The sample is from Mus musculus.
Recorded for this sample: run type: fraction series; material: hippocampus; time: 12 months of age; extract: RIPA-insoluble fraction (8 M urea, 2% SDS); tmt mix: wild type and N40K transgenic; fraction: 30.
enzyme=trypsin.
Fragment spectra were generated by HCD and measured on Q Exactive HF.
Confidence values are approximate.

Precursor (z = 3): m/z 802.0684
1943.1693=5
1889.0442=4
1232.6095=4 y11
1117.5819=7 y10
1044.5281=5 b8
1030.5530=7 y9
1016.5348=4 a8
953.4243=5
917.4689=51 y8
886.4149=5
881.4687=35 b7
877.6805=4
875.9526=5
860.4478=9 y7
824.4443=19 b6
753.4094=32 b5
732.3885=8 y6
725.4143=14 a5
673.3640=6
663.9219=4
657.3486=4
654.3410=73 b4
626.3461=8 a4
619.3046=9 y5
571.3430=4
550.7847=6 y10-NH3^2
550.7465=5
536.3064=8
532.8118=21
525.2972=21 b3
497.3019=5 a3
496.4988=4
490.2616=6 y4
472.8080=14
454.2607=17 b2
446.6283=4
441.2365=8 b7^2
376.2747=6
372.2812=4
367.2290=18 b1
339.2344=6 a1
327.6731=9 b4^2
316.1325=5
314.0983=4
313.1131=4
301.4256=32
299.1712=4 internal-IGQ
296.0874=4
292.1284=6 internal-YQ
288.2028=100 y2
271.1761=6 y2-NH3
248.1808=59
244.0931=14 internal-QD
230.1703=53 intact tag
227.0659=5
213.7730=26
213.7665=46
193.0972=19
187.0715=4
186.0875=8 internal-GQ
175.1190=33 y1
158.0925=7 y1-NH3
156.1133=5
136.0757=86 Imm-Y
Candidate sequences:
#1 (tmt)-HSAEVAGYQDSIGQLESDLR (firm, 99%)
Modified residues: a TMT 6/10/11-plex tag on the N-terminus
Elemental formula: C99[13C]4H163N28[15N]O37
Mass error: -1.5 ppm
Intensity explained: 68%
Bonds covered: 18 of 19
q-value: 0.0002
Taxon: Mus musculus
Precursor neutral mass: 2403.183 Da
Order taken from the database: S17-D18